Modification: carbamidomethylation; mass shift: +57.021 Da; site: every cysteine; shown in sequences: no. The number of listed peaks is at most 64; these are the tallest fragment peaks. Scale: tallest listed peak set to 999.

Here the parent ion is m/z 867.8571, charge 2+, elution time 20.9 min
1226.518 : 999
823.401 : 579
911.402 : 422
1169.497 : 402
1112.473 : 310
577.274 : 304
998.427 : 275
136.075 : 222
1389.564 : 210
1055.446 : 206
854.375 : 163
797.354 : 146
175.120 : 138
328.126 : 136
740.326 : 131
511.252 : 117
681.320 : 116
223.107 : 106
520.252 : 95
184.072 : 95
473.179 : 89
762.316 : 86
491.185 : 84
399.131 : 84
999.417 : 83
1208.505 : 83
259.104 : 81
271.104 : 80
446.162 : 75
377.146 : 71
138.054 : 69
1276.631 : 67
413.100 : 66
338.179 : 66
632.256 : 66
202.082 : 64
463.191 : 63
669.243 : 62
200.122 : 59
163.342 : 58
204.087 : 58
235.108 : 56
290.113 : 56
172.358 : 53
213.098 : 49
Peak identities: Imm-Y at 136.075; y1 at 175.120; b3-H2O at 184.072; b3 at 202.082; b4 at 259.104; b5-H2O at 328.126; b6-H2O at 491.185; y6 at 520.252; y7 at 577.274; y8 at 740.326; y9 at 797.354; y10 at 854.375; y11 at 911.402; y12 at 998.427; y13 at 1055.446; y14 at 1112.473; y15 at 1169.497; y16-H2O at 1208.505; y16 at 1226.518; y17 at 1389.564
Top candidate: GSGGSYGGGGSGGGYGGGSGSR - confident
Modifications: none | Molecular formula: C67H99N25O30 | Calculated monoisotopic mass: 1733.6990 Da | Intensity explained: 66% | Backbone bonds with an ion: 15 of 21 | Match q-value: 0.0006 | From protein: Keratin, type I cytoskeletal 9 (KRT9, P35527) | Protein positions: 492-513 | Organism: Homo sapiens | Termini: one end was not made by the enzyme | Order taken from the database: G1-G3, G17-S21

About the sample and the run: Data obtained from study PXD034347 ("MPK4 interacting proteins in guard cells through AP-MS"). The sample material stems from Arabidopsis thaliana. 500 epidermal peels ground in buffer; anti-FLAG bead immunoprecipitation with 3xFLAG peptide elution; SDS-PAGE, in-gel trypsin digestion, ZipTip desalting; nanoLC C18 (180 min gradient) on Q Exactive Plus, DDA top10 HCD. enzyme=trypsin. Tandem mass spectra were obtained by HCD.